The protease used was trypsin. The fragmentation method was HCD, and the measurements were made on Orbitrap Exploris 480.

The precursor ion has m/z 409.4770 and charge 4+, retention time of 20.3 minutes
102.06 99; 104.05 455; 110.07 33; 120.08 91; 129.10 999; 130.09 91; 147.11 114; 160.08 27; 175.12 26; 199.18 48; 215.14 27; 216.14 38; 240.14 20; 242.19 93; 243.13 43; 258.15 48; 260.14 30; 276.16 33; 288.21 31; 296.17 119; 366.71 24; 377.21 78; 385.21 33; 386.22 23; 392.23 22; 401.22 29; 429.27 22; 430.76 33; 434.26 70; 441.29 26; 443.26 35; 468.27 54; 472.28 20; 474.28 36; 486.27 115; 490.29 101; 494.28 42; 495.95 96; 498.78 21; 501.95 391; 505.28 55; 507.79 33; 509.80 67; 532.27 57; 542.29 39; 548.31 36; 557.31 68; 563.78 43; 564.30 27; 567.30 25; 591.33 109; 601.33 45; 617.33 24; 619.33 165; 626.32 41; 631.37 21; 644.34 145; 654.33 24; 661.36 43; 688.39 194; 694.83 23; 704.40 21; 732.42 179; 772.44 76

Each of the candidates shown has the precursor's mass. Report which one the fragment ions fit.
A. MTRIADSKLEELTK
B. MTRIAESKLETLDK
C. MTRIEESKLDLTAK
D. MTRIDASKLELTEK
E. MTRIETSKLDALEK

MTRIDASKLELTEK, choice D. Matched ions (b and y): 10 for A, 4 for B, 4 for C, 13 for D and 6 for E.

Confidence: 0.99
Fragment annotation: 102.06 [immonium E]; 104.05 [immonium M]; 129.10 [y(1)-18]; 130.09 [y(1)-17]; 147.11 [y(1)]; 243.13 [b(4)-17^2]; 258.15 [y(2)-18]; 276.16 [y(2)]; 366.71 [y(6)^2]; 377.21 [y(3)]; 430.76 [y(7)^2]; 468.27 [y(12)^3]; 472.28 [y(4)-18]; 474.28 [y(8)^2]; 486.27 [internal-TRID]; 490.29 [y(4)]; 501.95 [y(13)^3]; 509.80 [y(9)^2]; 564.30 [b(10)-18^2]; 567.30 [y(10)^2]; 601.33 [y(5)-18]; 619.33 [y(5)]; 732.42 [y(6)]